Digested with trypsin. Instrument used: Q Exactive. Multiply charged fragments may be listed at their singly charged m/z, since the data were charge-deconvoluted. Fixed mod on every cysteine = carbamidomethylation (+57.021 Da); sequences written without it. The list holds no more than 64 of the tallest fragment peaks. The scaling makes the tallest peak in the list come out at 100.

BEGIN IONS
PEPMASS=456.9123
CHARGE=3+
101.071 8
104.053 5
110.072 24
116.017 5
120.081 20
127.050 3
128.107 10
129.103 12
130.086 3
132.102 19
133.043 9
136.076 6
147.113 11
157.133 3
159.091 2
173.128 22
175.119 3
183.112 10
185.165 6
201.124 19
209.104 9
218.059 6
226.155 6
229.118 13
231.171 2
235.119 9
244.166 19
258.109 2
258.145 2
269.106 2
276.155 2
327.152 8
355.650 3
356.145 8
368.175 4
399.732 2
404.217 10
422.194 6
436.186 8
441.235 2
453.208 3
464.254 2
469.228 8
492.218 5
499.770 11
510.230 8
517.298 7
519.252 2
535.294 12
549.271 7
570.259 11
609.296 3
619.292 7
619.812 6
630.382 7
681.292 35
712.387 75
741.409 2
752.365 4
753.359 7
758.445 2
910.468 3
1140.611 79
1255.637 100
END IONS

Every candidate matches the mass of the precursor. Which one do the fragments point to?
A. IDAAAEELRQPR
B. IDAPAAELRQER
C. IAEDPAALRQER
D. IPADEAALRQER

Choice A (IDAAAEELRQPR).

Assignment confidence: 0.99
Matched peaks:
y11+ 1255.637
y10+ 1140.611
a2+ 201.124
b2+ 229.118
y9++ 535.294
y8++ 499.770
immonium Q 101.071
y11-NH3++ 619.812
y7-NH3+ 910.468
y1+ 175.119
int DAA 258.109
y7++ 464.254
y6++ 399.732